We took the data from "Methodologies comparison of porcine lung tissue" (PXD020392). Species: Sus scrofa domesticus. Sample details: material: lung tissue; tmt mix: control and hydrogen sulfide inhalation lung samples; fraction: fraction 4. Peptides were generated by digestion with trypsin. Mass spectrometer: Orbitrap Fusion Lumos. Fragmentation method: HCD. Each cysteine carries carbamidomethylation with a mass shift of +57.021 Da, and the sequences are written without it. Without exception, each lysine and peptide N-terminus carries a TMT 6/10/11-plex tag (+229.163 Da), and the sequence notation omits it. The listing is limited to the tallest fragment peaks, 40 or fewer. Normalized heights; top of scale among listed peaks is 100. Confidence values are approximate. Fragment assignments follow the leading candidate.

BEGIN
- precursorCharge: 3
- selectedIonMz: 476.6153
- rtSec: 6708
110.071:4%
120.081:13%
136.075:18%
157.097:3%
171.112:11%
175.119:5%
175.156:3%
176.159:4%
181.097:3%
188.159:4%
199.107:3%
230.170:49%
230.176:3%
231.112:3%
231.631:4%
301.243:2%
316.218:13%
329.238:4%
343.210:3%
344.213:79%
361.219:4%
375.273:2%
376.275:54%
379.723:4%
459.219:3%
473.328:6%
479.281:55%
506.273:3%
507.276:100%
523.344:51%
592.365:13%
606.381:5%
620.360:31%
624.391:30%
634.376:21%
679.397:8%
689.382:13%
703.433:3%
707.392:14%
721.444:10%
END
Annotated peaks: {"immonium F": 120.081, "immonium Y": 136.075, "internal PT-CO": 171.112, "internal PT-H2O": 181.097, "internal PT": 199.107, "whole tag": 230.170, "a1+": 316.218, "b1+": 344.213, "y1+": 376.275, "a2+": 479.281, "b2+": 507.276, "y2+": 523.344, "a3+": 592.365, "y3-H2O+": 606.381, "b3+": 620.360, "y3+": 624.391, "a4+": 679.397, "b4-H2O+": 689.382, "y4-H2O+": 703.433, "b4+": 707.392, "y4+": 721.444}
Assignment: NYLSPTFK
Assignment confidence: 99%
Modifications: only the fixed ones; Intensity explained: 87%; Cleavages seen: 7 of 7; Observed mass: 1426.824 Da